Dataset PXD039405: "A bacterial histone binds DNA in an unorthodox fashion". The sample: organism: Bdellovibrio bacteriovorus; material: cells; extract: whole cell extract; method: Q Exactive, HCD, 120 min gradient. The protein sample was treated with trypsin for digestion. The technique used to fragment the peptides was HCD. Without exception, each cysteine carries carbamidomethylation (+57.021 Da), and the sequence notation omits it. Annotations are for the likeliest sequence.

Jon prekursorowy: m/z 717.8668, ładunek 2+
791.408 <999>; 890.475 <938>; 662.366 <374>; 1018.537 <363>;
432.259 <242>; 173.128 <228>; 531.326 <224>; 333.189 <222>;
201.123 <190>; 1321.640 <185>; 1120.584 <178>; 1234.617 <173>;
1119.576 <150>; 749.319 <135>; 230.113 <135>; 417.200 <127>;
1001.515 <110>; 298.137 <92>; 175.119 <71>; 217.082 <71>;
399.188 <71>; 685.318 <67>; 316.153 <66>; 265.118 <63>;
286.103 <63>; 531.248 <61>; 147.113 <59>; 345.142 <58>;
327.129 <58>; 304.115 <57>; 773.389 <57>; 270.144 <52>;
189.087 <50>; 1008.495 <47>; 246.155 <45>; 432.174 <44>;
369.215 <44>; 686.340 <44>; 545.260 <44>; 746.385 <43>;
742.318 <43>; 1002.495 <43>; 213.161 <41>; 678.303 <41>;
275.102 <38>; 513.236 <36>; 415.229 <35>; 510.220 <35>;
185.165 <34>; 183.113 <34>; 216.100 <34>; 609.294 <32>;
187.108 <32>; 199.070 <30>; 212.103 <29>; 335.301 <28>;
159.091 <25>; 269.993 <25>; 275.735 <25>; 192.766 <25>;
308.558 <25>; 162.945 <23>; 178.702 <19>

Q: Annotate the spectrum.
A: 175.119 = y1 +R, 246.155 = y2 +A, 333.189 = y3 +S, 432.259 = y4 +V, 531.326 = y5 +V, 662.366 = y6 +M, 791.408 = y7 +E, 890.475 = y8 +V, 1018.537 = y9 +Q, 1119.576 = y10 +T, 1234.617 = y11 +D, 1321.640 = y12 +S, 201.123 = b2 +LS, 316.153 = b3 +D, 417.200 = b4 +T, 545.260 = b5 +Q, 415.229 = y4-NH3, 773.389 = y7-H2O, 1001.515 = y9-NH3, 609.294 = y11-NH3++, 183.113 = b2-H2O, 298.137 = b3-H2O, 399.188 = b4-H2O, 173.128 = a2, 187.108 = int VS, 189.087 = int DT-CO, 199.070 = int DT-H2O, 212.103 = int TQ-H2O, 217.082 = int DT, 230.113 = int TQ, 286.103 = int SDT-H2O, 304.115 = int SDT, 327.129 = int DTQ-H2O, 345.142 = int DTQ, 432.174 = int SDTQ, 1120.584 = y10 isotope

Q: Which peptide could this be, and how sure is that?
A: LSDTQVEMVVSAR - confident, 99%

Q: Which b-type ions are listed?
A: b2, b3, b4 and b5.